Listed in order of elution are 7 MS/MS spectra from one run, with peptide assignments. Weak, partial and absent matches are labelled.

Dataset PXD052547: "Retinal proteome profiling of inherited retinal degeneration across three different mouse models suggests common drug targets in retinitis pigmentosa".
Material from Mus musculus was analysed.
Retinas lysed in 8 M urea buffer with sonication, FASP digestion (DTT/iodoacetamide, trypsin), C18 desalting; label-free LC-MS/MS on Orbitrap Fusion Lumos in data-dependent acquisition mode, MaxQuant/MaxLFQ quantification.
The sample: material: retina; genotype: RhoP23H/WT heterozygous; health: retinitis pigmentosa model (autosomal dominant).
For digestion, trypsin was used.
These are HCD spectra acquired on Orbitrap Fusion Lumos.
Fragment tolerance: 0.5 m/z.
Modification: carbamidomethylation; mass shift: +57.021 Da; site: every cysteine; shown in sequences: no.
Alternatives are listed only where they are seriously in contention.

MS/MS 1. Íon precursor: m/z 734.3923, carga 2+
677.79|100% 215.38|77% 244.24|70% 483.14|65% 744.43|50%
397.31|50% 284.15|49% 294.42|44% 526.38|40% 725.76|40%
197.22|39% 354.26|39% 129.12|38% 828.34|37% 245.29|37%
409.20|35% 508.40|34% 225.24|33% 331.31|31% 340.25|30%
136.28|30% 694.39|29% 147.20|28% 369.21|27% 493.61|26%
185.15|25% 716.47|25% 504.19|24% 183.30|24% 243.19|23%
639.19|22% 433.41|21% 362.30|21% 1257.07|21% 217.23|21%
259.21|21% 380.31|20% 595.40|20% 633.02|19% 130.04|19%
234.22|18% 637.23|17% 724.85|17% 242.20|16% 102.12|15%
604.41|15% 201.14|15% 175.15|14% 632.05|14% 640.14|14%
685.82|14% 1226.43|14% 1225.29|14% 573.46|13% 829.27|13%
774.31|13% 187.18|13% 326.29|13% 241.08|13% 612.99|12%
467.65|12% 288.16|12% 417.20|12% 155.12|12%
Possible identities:
- LPGELEPVQAAQSK selected as M+1 (60%)
- LPGELEPVQ[Deamidated]AAQSK (20%)
Ion assignments (first sequence):
677.79: y(13)^2+
397.31: b(4)
725.76: p-NH3^2+
129.12: y(1)-H2O
828.34: y(8)
147.20: y(1)
369.21: a(4)
504.19: y(5)
183.30: a(2)
639.19: b(6)
433.41: y(4)
362.30: y(3)
217.23: y(2)-NH3
234.22: y(2)
724.85: p-H2O^2+
829.27: y(8) isotope

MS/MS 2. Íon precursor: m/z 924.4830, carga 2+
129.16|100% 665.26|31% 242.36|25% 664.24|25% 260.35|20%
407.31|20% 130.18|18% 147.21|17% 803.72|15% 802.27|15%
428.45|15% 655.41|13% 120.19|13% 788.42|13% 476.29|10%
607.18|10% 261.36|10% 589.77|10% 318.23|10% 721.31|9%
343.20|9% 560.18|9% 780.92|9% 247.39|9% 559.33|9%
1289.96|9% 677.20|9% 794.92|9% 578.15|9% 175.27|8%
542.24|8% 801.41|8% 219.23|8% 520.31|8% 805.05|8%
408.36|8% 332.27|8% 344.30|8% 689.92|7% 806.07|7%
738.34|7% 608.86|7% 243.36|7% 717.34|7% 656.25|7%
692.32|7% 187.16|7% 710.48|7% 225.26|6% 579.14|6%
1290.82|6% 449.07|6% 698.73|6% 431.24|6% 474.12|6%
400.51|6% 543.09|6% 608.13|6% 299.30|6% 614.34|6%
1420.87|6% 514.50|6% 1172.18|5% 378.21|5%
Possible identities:
- LKGEMMDLQHGSLFLK selected as M+1 (50%)
- LKGEMMDLQ[Deamidated]HGSLFLK (35%)
Ion assignments (first sequence):
129.16: y(1)-H2O
242.36: b(2)
664.24: y(6) or b(12)^2+
260.35: y(2)
407.31: y(3)
147.21: y(1)
803.72: y(14)^2+
428.45: b(4)
120.19: imm. F
788.42: b(7)-NH3
559.33: b(5)
542.24: b(5)-NH3
801.41: y(7)
520.31: y(4)
710.48: y(12)^2+
225.26: b(2)-NH3
400.51: a(4)
299.30: b(3)

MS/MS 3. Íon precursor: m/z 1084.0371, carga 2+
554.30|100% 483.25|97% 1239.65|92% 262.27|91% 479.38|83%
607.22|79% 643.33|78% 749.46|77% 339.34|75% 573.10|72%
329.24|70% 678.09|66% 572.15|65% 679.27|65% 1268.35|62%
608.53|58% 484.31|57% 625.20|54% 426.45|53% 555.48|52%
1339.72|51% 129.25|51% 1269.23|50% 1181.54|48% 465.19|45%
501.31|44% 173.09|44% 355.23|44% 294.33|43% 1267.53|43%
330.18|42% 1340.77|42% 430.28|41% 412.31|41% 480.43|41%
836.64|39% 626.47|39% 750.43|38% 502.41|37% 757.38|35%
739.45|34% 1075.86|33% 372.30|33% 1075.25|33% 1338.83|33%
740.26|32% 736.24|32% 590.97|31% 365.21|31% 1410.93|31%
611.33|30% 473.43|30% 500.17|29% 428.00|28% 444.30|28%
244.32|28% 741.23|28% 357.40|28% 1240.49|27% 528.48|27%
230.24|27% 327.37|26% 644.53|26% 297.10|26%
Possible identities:
- TVQTAAANAASTAATSAAQ[Deamidated]NAFK (40%)
- TVQTAAANAASTAATSAAQN[Deamidated]AFK (30%)
- TVQTAAANAASTAATSAAQNAFK selected as M+1 (5%)
Ion assignments (first sequence):
554.30: b(6)-H2O
483.25: b(5)-H2O
479.38: y(4)
643.33: b(7)
329.24: b(3)
572.15: b(6)
1268.35: y(13)
608.53: y(5)
1339.72: y(14)
1269.23: y(13) isotope
1181.54: y(12)
501.31: b(5)
173.09: a(2)
294.33: y(2)
1340.77: y(14) isotope
430.28: b(4)
412.31: b(4)-H2O
757.38: b(8)
739.45: b(8)-H2O
1075.25: p-H2O^2+
365.21: y(3)
1410.93: y(15)
644.53: b(7) isotope

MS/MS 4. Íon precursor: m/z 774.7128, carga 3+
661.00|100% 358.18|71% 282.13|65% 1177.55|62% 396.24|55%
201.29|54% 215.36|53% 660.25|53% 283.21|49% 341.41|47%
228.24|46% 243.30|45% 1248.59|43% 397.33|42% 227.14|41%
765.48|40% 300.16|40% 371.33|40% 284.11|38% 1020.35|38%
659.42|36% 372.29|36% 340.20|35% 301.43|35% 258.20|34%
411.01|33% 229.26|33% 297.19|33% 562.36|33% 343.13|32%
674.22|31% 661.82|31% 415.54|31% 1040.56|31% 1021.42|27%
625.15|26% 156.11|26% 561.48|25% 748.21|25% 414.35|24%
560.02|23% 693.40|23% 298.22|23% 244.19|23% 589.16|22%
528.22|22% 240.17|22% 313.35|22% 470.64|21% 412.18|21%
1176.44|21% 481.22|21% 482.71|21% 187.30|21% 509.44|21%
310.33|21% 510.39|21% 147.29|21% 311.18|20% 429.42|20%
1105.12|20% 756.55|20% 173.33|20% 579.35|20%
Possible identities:
- ELDPTNMTYITNQAAVHFEK (25%)
- QVDTEEAGM[Oxidation]VTAATASNVKASPK selected as M+1 (5%)
- QVDTEEAGM[Oxidation]VTAATASN[Deamidated]VKASPK (5%)
Ion assignments (first sequence):
358.18: b(3)
215.36: a(2)
243.30: b(2)
659.42: y(5)
340.20: b(3)-H2O
1040.56: y(18)^2+
147.29: y(1)

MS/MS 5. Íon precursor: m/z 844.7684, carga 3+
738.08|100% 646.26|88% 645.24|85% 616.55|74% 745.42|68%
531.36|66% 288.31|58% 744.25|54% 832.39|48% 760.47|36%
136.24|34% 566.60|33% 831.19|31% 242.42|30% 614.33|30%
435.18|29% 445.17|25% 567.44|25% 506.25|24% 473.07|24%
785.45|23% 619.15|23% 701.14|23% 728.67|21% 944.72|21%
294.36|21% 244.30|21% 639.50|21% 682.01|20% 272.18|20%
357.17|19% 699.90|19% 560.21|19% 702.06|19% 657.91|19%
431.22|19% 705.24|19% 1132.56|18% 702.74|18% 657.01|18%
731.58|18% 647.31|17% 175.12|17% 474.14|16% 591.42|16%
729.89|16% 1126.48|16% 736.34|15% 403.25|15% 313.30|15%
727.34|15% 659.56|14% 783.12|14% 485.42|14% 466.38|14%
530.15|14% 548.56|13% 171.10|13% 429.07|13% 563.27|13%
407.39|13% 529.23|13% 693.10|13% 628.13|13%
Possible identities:
- GLAADQTQALYVGDAILSVN[Deamidated]GADLR (95%)
Ion assignments:
738.08: b(15)^2+
646.26: y(6)
645.24: b(13)^2+
616.55: b(12)^2+
745.42: y(7)
531.36: y(5)
288.31: y(2)
832.39: y(8)
136.24: imm. Y
785.45: b(8)
701.14: y(14)^2+
1132.56: b(11)
702.74: b(14)^2+
647.31: y(6) isotope
175.12: y(1)
403.25: y(3)
313.30: b(4)
171.10: b(2)

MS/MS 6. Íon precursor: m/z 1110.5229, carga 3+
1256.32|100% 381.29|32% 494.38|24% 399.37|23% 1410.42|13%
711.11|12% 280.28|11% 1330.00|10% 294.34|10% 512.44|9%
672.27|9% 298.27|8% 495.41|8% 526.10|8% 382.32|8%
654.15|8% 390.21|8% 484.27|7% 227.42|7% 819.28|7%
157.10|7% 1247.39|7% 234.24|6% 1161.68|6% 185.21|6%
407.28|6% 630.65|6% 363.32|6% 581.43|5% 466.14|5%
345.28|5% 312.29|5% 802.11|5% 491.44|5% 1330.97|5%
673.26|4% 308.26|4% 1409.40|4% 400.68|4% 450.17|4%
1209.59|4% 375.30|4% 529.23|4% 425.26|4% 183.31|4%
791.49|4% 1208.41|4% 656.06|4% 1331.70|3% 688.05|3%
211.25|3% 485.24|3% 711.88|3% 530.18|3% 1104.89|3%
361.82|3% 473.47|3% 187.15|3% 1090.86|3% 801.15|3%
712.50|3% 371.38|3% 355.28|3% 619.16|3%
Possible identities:
- SPLTICFPEYTGPSAFTEAVAHIQ[Deamidated]GQYESK (60%)
- SPLTICFPEYTGPSAFTEAVAHIQGQ[Deamidated]YESK (35%)
Ion assignments (first sequence):
1256.32: y(23)^2+
381.29: b(4)-H2O
494.38: b(5)-H2O
399.37: b(4)
711.11: y(6)
280.28: b(3)-H2O
1330.00: y(24)^2+ or b(25)-H2O^2+
512.44: b(5)
672.27: b(6)
298.27: b(3)
495.41: b(5)-H2O isotope
526.10: y(4)
382.32: b(4)-H2O isotope
157.10: a(2)
234.24: y(2)
1161.68: y(10)
185.21: b(2)
363.32: y(3)
581.43: y(10)^2+
345.28: y(3)-H2O
673.26: b(6) isotope
1331.70: y(12)

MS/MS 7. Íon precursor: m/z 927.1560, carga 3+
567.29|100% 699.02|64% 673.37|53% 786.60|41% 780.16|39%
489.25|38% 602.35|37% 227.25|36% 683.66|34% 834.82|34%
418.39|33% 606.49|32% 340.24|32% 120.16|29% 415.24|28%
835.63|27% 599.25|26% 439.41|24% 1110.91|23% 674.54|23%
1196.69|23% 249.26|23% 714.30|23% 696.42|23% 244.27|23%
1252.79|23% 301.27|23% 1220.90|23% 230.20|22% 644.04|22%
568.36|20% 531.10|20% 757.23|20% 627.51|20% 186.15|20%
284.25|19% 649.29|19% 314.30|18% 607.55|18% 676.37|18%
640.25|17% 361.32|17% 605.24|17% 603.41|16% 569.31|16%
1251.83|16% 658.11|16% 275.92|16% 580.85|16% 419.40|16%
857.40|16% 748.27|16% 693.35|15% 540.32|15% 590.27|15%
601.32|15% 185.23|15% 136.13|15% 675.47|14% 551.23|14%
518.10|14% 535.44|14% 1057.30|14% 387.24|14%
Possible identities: unidentified